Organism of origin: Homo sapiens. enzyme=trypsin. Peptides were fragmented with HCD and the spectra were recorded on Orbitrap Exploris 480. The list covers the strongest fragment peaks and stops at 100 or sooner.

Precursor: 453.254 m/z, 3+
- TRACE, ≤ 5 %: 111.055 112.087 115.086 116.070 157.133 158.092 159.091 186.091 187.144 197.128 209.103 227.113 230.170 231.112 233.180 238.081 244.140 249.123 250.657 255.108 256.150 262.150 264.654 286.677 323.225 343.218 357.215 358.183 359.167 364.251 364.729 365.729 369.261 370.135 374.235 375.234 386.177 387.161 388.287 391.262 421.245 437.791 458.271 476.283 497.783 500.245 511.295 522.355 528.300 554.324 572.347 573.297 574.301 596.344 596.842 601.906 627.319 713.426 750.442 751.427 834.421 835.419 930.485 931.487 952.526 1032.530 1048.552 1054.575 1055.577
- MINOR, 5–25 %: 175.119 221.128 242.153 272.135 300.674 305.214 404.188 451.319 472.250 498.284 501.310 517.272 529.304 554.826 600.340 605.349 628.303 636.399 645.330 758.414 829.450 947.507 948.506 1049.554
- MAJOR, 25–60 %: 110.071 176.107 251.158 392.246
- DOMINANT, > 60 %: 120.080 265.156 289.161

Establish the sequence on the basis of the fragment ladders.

A neutral mass of 1356.740 Da follows from the precursor at m/z 453.254 with charge 3+.

With water plus a proton (19.018) as the starting point, the y ladder from the C-terminus reads:
y1 175.119: +156.101 = R
y2 289.161: +114.042 = N
y3 404.188: +115.027 = a mass that would fit D
y4 517.272: +113.084 = L/I
y5 645.330: +128.058 = Q
y6 758.414: +113.084 = L/I
y7 829.450: +71.036 = A
Last y -> MH+ (whole peptide): 528.30 = a gap that may be H + S, after taking off the terminal +304.21 (this step gives no order)

Stepping through the b ions from the N-terminus, beginning from a proton (1.007):
b1 392.246: +391.239 = S with the terminal +304.21
b2 529.304: +137.058 = H
b3 600.340: +71.036 = A
b4 713.426: +113.086 = L/I

Result: [TMTpro]-SHALQL[115.027 Da]NR, incomplete where a mass is shown. I and L are not distinguished.

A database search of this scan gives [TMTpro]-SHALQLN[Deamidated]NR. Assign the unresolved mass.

- N[Deamidated]: calculated 115.027, observed 115.027
Total: 1356.743 Da calculated, 1356.740 Da from the precursor.

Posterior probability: 99%
Fragment ions: {"imm(H)": 110.071, "imm(R-NH3)": 112.087, "y1-NH3": 158.092, "y1": 175.119, "int HA": 209.103, "b2-H2O++": 256.150, "b2++": 265.156, "y2-NH3": 272.135, "y2": 289.161, "b3++": 300.674, "whole tag": 305.214, "b4++": 357.215, "a1": 364.251, "y3-H2O": 386.177, "y3-NH3": 387.161, "b1": 392.246, "y3": 404.188, "b5++": 421.245, "y4-NH3": 500.245, "a2": 501.310, "b2-H2O": 511.295, "y4": 517.272, "b2": 529.304, "a3": 572.347, "b3": 600.340, "y5-NH3": 628.303, "y5": 645.330, "b4": 713.426, "y6": 758.414, "y7": 829.450}